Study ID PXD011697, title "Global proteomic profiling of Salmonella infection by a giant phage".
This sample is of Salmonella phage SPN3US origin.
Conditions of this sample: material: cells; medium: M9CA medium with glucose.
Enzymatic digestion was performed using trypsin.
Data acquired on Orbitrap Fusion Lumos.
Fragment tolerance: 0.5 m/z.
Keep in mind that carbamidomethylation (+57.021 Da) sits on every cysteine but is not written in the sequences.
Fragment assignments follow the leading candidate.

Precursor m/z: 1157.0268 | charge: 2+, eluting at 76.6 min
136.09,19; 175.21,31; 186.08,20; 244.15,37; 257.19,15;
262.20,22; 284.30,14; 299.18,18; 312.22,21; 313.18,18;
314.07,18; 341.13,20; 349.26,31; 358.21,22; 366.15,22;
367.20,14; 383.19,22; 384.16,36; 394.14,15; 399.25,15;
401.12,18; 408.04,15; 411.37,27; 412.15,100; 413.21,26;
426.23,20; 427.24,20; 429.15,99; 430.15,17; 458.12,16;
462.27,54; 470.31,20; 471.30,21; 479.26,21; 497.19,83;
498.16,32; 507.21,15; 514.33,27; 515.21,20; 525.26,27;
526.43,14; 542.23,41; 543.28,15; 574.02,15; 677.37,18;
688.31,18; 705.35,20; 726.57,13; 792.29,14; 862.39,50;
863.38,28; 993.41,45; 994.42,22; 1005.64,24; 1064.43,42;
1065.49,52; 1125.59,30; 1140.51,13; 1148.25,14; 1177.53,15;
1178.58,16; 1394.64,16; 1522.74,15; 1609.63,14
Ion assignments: imm Y (136.09), y1+ (175.21), b3+ (244.15), y2+ (262.20), b4-NH3+ (341.13), y3+ (349.26), b4+ (358.21), a5+ (401.12), b5-NH3+ (412.15), b5-NH3+ isotope (413.21), b5+ (429.15), b5+ isotope (430.15), y4+ (462.27), a6+ (514.33), b6-NH3+ (525.26), b6+ (542.23), b6+ isotope (543.28), a7+ (677.37), b7-NH3+ (688.31), b7+ (705.35), b8+ (792.29), y8+ (862.39), y8+ isotope (863.38), y9+ (993.41), y9+ isotope (994.42), y10+ (1064.43), parent-H2O++ (1148.25), y11+ (1177.53)
Suggested sequence: N(deam)GANAIYSGASEIAMGNNDLSSR
Confidence: probable, 95%
Modifications: deamidation on N1 | Molecular formula: C93H149N29O38S | Neutral mass: 2312.039 Da